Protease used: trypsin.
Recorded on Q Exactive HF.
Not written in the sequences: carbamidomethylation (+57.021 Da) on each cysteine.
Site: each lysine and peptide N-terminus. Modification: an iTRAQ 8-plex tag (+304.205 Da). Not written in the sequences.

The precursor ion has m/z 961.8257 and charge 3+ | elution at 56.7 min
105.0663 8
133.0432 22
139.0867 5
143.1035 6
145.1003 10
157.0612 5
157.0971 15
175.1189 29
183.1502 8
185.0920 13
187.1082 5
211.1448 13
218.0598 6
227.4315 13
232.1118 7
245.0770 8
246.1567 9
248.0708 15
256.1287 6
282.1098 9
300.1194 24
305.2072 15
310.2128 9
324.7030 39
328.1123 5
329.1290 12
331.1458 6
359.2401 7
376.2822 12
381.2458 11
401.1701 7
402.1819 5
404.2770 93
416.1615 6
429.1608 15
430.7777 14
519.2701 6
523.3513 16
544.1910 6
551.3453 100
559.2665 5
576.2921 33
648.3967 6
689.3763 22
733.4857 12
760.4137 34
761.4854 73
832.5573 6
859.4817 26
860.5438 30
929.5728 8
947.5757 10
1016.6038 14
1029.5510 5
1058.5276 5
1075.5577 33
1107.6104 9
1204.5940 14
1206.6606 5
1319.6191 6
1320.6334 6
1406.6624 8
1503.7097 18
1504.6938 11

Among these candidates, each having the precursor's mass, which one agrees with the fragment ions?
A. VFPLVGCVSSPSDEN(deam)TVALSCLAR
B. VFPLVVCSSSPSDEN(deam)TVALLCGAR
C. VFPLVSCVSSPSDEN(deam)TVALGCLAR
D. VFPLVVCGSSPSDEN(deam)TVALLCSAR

C = VFPLVSCVSSPSDEN(deam)TVALGCLAR. Matched b and y ions: 9 for A, 17 for B, 20 for C and 7 for D.

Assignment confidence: good
Assignments: 133.0432 (imm C(cam)), 157.0971 (internal-SP-CO), 175.1189 (y1), 183.1502 (internal-PL-CO), 185.0920 (internal-SP), 187.1082 (internal-VS), 211.1448 (internal-PL), 218.0598 (internal-GC), 245.0770 (internal-DE), 246.1567 (y2), 248.0708 (internal-SC), 282.1098 (internal-PSD-H2O), 300.1194 (internal-PSD), 310.2128 (internal-PLV), 331.1458 (internal-LGC), 359.2401 (y3), 376.2822 (a1), 402.1819 (internal-ALGC), 404.2770 (b1), 429.1608 (internal-PSDE), 519.2701 (y4), 523.3513 (a2), 544.1910 (internal-PSDEN(deam)), 551.3453 (b2), 559.2665 (y5-NH3), 576.2921 (y5), 648.3967 (b3), 689.3763 (y6), 733.4857 (a4), 760.4137 (y7), 761.4854 (b4), 832.5573 (a5), 859.4817 (y8), 860.5438 (b5), 929.5728 (b6-H2O), 947.5757 (b6), 1058.5276 (y10-NH3), 1075.5577 (y10), 1107.6104 (b7), 1204.5940 (y11), 1319.6191 (y12), 1320.6334 (y12 13C), 1406.6624 (y13), 1503.7097 (y14)